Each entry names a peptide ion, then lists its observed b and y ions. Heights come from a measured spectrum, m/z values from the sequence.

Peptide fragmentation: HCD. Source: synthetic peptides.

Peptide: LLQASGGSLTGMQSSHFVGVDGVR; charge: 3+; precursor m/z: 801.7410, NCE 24
175.119 = 42 y1,
227.175 = 231 b2,
331.209 = 105 y3,
355.234 = 305 b3,
426.271 = 147 b4,
446.236 = 32 y4,
513.303 = 95 b5,
570.325 = 32 b6,
580.296 = 21 y11 2+,
602.326 = 116 y6,
644.326 = 42 y12 2+,
701.394 = 42 y7,
709.846 = 21 y13 2+,
738.357 = 179 y14 2+,
788.880 = 379 y15 2+,
845.422 = 158 y16 2+,
848.462 = 42 y8,
888.939 = 200 y17 2+,
917.449 = 242 y18 2+,
945.960 = 673 y19 2+,
979.494 = 42 b20 2+,
985.521 = 21 y9,
989.476 = 904 y20 2+,
1024.995 = 999 y21 2+,
1072.553 = 21 y10,
1089.024 = 305 y22 2+,
1159.585 = 42 y11,
1287.644 = 32 y12,
1418.685 = 21 y13,
1475.706 = 32 y14,
1576.754 = 21 y15

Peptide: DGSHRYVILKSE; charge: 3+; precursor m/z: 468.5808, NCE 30
148.060 = 701 y1,
173.056 = 376 b2,
235.092 = 895 y2,
277.128 = 350 b5 2+,
358.659 = 895 b6 2+,
363.187 = 519 y3,
408.193 = 999 b7 2+,
464.735 = 687 b8 2+,
476.271 = 687 y4,
504.298 = 376 y8 2+,
521.277 = 195 b9 2+,
553.248 = 285 b5,
572.827 = 558 y9 2+,
589.356 = 661 y5,
616.343 = 389 y10 2+,
628.841 = 246 b11 2+,
644.854 = 636 y11 2+,
716.311 = 285 b6,
815.379 = 441 b7,
928.464 = 324 b8,
1041.548 = 324 b9

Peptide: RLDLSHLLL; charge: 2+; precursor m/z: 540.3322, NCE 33
245.186 = 60 y2,
361.701 = 999 b6 2+,
385.219 = 40 b3,
418.243 = 440 b7 2+,
474.785 = 90 b8 2+,
498.303 = 20 b4,
585.336 = 210 b5,
722.394 = 360 b6,
835.478 = 60 b7

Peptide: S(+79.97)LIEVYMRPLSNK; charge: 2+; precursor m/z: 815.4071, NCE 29
147.113 = 140 y1,
261.156 = 290 y2,
281.090 = 290 b2,
348.188 = 230 y3,
394.174 = 480 b3,
523.216 = 200 b4,
554.303 = 310 y9 2+,
558.325 = 450 y5,
618.824 = 410 y10 2+,
622.285 = 100 b5,
675.366 = 609 y11 2+,
714.426 = 270 y6,
731.908 = 240 y12 2+,
845.466 = 490 y7,
1008.530 = 999 y8,
1072.490 = 120 b8,
1107.598 = 639 y9,
1236.641 = 839 y10,
1349.725 = 110 y11

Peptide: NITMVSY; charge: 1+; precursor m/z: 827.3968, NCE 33
182.081 = 55 y1,
228.134 = 999 b2,
269.113 = 259 y2,
329.182 = 740 b3,
368.182 = 74 y3,
460.222 = 185 b4,
559.291 = 130 b5,
646.323 = 37 b6

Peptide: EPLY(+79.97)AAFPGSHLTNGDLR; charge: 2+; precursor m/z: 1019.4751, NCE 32
175.119 = 30 y1,
227.103 = 10 b2,
288.203 = 280 y2,
340.187 = 10 b3,
460.251 = 20 y4,
574.294 = 30 y5,
583.216 = 30 b4,
583.799 = 120 y11 2+,
654.253 = 40 b5,
657.333 = 70 y12 2+,
675.342 = 90 y6,
692.852 = 10 y13 2+,
725.291 = 140 b6,
728.371 = 20 y14 2+,
788.426 = 70 y7,
849.885 = 30 y15 2+,
872.359 = 80 b7,
906.427 = 20 y16 2+,
925.485 = 70 y8,
954.954 = 60 y17 2+,
1012.517 = 40 y9,
1026.433 = 20 b9,
1069.538 = 50 y10,
1166.591 = 999 y11,
1313.660 = 190 y12,
1384.697 = 110 y13,
1455.734 = 80 y14

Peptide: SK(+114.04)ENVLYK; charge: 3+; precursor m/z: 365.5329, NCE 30
147.113 = 809 y1,
310.176 = 999 y2,
330.177 = 160 b2,
393.211 = 60 b6 2+,
423.260 = 589 y3,
459.220 = 170 b3,
522.329 = 130 y4,
573.263 = 150 b4,
636.372 = 70 y5,
672.331 = 50 b5,
765.414 = 100 y6